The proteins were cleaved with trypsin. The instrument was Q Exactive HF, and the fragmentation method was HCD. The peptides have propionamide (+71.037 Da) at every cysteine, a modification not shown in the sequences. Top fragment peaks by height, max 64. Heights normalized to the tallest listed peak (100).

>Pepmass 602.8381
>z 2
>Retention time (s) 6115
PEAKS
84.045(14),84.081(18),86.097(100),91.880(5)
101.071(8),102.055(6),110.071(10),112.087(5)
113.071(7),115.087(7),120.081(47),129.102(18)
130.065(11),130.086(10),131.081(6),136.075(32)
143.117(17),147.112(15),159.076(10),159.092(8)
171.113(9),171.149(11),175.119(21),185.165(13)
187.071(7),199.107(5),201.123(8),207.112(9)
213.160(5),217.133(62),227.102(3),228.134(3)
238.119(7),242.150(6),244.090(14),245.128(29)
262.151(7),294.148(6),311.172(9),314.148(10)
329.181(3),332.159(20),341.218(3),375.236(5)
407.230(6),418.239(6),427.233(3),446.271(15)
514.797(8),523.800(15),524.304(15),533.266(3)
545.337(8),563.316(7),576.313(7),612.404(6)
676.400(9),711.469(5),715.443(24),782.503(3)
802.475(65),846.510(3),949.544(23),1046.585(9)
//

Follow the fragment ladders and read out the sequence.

The precursor, m/z 602.8381 with charge state 2+, has neutral mass 1203.662 Da.

The y ions, taken from the C-terminus, build up from water plus a proton (19.018):
y1 175.119: +156.101 = R
y2 262.151: +87.032 = S
y3 375.236: +113.085 = L/I
y4 446.271: +71.035 = A
y5 545.337: +99.066 = V
y7 715.443: +170.106 = a gap that fits A + V, or G + L/I (order open)
y8 802.475: +87.032 = S
y9 949.544: +147.069 = F
y10 1046.585: +97.041 = P
Whole peptide (MH+) minus the last y ion: 158.08 = a gap that fits A + S, or G + T (order open)

Reading, N- to C-terminus: [158.08]PFS[170.106]VALSR (unresolved stretches are given as masses). L = Leu or Ile.

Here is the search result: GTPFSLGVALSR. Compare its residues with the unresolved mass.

GT weighs 158.069, for the gap of 158.08.
LG weighs 170.106, for the gap of 170.106.
Peptide mass: 1203.661 Da (calculated).

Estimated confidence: confident, 99%
Interpreted peaks:
- imm L/I, 86.10
- imm R-NH3, 112.09
- imm F, 120.08
- a2, 131.08
- LG-CO internal, 143.12
- b2, 159.08
- LG internal, 171.11
- y1, 175.12
- TP internal, 199.11
- SL internal, 201.12
- a3, 228.13
- b3-H2O, 238.12
- y2-NH3, 245.13
- y2, 262.15
- PFS-H2O internal, 314.15
- PFS internal, 332.16
- LGVA internal, 341.22
- y3, 375.24
- y4, 446.27
- y10-H2O 2+, 514.80
- y10 2+, 523.80
- y10 2+ 13C, 524.30
- y5, 545.34
- y7, 715.44
- y8, 802.48
- y9, 949.54
- y10, 1046.59
Another precursor seems to contribute: ADGLAVIGVLM(ox)K/2 at m/z 601.85, with y1 147.11, b2 187.07, b3 244.09, y2 294.15, y3 407.23, y5 563.32, y6 676.40, y8 846.51